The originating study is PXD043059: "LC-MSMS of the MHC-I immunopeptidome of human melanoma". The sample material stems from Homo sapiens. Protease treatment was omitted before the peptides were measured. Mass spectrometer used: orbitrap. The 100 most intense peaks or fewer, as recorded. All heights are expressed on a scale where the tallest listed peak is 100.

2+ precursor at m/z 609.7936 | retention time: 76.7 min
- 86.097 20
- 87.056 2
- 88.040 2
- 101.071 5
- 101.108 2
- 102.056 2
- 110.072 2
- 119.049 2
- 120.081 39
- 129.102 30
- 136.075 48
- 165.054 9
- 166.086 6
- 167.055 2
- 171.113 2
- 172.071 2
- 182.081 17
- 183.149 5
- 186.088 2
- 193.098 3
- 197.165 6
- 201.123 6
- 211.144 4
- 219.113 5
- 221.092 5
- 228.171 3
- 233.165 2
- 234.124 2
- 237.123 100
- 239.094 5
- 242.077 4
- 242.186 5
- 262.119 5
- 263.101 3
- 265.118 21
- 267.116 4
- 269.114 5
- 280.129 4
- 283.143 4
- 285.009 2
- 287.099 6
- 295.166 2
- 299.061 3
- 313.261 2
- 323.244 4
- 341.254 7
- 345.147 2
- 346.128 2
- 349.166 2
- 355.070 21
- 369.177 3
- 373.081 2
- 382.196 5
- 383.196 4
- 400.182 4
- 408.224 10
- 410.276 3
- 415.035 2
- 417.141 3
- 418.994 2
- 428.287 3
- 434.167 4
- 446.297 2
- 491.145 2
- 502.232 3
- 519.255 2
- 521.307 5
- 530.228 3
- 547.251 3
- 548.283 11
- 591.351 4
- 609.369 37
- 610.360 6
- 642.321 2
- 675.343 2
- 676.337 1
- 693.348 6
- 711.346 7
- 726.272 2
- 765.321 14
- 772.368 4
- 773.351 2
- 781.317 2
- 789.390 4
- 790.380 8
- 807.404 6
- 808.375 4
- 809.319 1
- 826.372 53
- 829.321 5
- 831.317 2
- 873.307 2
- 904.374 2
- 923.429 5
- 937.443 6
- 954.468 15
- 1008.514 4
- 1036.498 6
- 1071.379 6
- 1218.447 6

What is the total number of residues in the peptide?
Residues: 10.

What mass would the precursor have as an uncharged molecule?
1217.573 Da, the result of (m/z minus 1.00728) times 2.

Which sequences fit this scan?
TYFNGDLKNF
Confidence: 99%
Lower-ranked matches: none

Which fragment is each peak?
m/z 166.086: y1 +F
m/z 280.129: y2 +N
m/z 408.224: y3 +K
m/z 521.307: y4 +L
m/z 807.404: y7 +NGD
m/z 954.468: y8 +F
m/z 265.118: b2 +TY
m/z 262.119: y2-H2O
m/z 263.101: y2-NH3
m/z 675.343: y6-H2O
m/z 789.390: y7-H2O
m/z 790.380: y7-NH3
m/z 937.443: y8-NH3
m/z 237.123: a2
m/z 172.071: internal-NG
m/z 242.186: internal-LK
m/z 287.099: internal-NGD
m/z 400.182: internal-NGDL
m/z 434.167: internal-FNGD
m/z 86.097: Imm-L/I
m/z 87.056: Imm-N
m/z 88.040: Imm-D
m/z 101.108: Imm-K
m/z 120.081: Imm-F
m/z 136.075: Imm-Y